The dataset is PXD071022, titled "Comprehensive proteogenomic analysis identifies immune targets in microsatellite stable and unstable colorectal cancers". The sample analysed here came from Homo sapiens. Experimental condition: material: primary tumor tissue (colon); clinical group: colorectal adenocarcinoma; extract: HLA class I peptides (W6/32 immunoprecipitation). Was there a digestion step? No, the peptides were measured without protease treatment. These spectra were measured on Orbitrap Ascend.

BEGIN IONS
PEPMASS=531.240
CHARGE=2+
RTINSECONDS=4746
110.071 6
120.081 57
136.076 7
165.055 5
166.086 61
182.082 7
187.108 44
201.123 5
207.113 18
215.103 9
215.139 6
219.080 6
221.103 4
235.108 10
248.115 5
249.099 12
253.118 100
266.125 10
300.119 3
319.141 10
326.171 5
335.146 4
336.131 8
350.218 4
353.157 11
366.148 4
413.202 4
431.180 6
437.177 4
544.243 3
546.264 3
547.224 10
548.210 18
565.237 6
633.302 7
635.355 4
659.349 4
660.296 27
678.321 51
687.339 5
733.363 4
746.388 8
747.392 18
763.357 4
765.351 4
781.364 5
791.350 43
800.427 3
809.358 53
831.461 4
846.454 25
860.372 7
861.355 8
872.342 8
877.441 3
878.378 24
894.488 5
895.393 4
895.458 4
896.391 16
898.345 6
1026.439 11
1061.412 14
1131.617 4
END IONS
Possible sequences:
1) QHSPDLMSF | firm
Monoisotopic mass: 1060.4648 Da; Intensity explained: 63%; Cleavages seen: 6 of 8; Protein: E3 ubiquitin-protein ligase FANCL (FANCL, Q9NW38); Residues: 75-83; Taxon: Homo sapiens; Neutral mass: 1060.465 Da; Residues whose order the peaks leave open: Q1-H2, P4-D5
Identified fragments:
m/z 110.07: immonium H
m/z 120.08: immonium F
m/z 166.09: y1
m/z 219.08: int MS
m/z 235.11: y2-H2O
m/z 248.12: b2-H2O
m/z 249.10: b2-NH3
m/z 253.12: y2
m/z 266.13: b2
m/z 300.12: int SPD
m/z 326.17: int PDL
m/z 335.15: b3-H2O
m/z 336.13: b3-NH3
m/z 353.16: b3
m/z 366.15: y3-H2O
m/z 413.20: int SPDL
m/z 437.18: int HSPD
m/z 544.24: int PDLMS
m/z 547.22: b5-H2O
m/z 548.21: b5-NH3
m/z 565.24: b5
m/z 678.32: b6
m/z 781.36: a7
m/z 791.35: b7-H2O
m/z 809.36: b7
m/z 878.38: b8-H2O
m/z 896.39: b8